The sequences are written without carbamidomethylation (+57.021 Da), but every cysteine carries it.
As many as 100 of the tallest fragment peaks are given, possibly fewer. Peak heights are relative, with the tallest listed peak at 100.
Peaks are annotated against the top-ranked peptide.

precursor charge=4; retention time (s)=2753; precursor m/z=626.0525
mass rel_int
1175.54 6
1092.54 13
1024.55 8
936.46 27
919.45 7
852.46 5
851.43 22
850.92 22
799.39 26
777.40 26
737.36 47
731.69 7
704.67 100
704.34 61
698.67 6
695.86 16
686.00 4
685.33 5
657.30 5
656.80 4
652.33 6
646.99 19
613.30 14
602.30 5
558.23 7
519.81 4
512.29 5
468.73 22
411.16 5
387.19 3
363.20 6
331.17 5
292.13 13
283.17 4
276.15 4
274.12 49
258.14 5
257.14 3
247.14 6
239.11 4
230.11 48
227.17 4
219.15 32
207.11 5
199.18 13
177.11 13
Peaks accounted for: 219.15 (int. FV-CO), 230.11 (int. TQ), 239.11 (int. TH), 247.14 (int. FV), 258.14 (y2-H2O), 274.12 (b3-H2O), 276.15 (y2), 292.13 (b3), 387.19 (y3-NH3), 411.16 (int. GDTH), 468.73 (y7++), 602.30 (y10-NH3++), 613.30 (y15+++), 646.99 (y16+++), 652.33 (y5), 685.33 (y17+++), 695.86 (y12++), 704.34 (y18+++), 704.67 (y18+++ 13C), 737.36 (y19+++), 777.40 (y13++), 799.39 (y6), 850.92 (y14++), 919.45 (y15++), 936.46 (y7), 1092.54 (y9)
Likeliest peptide: GSFVGDTHFYGLQGVHFFTQEK
Probability: 99%
Competing matches: none close
Molecular formula: C117H161N29O33 | Calculated monoisotopic mass: 2500.1812 Da | Mass error: -0.1 ppm | Explained intensity: 81% | Bonds covered: 13 of 21 | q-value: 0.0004 | Organism: Nezara viridula | Order not fixed by the main ion series: G1-F3, G11-Q13, G14-V15, F18-Q20, E21-K22

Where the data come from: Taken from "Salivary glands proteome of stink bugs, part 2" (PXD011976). Species of origin: Nezara viridula. Sample conditions: material: salivary glands; sex and stage: mature female; extract: soluble protein extract, trypsin digest. Protein digestion was performed with trypsin. The mass spectrometer was Q Exactive Plus.